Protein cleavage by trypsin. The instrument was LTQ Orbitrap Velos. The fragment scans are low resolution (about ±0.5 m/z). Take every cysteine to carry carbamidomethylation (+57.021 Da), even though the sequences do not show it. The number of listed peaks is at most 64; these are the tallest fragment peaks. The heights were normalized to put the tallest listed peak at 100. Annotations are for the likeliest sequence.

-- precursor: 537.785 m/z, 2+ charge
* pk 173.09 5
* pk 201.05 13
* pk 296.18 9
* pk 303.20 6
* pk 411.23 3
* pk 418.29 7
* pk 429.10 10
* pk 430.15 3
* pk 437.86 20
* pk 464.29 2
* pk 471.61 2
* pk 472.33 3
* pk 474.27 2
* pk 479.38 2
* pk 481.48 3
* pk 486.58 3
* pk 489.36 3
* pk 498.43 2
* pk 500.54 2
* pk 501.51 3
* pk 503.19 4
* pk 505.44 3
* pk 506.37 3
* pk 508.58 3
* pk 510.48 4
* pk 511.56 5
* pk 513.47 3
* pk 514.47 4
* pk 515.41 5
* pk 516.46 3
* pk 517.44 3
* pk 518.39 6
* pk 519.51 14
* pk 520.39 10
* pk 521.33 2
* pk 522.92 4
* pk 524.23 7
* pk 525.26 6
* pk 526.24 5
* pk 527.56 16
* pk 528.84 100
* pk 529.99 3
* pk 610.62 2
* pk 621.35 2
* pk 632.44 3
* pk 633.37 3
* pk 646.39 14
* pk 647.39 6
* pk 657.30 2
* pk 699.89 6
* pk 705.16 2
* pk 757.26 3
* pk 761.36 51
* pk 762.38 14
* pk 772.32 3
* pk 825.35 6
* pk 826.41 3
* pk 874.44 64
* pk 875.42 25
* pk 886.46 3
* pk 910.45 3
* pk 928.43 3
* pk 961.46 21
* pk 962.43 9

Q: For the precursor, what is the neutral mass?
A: With 1.00728 as the proton mass, (m/z − 1.00728) × 2 = 1073.555 Da.

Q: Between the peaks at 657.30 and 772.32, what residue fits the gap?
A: For a gap of 115.02, the match is aspartate (D), with residue mass 115.03.

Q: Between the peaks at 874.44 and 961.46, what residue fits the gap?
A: A difference of 87.02 is observed; it matches serine (S), residue mass 87.03.

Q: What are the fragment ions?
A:
- 173.09: a2
- 201.05: b2
- 296.18: b3-H2O
- 303.20: y3
- 411.23: b4-H2O
- 418.29: y4
- 429.10: b4
- 430.15: b4 13C
- 437.86: y8(2+)
- 524.23: b5-H2O
- 528.84: prec-H2O(2+)
- 646.39: y6
- 647.39: y6 13C
- 657.30: b6
- 761.36: y7
- 762.38: y7 13C
- 772.32: b7
- 874.44: y8
- 875.42: y8 13C
- 910.45: b9-H2O
- 928.43: b9
- 961.46: y9
- 962.43: y9 13C

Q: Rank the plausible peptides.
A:
1. ISIDLDDGVK | 0.90
2. ISLDLDDGVK | 0.05
The I/L forms fit the peaks equally well.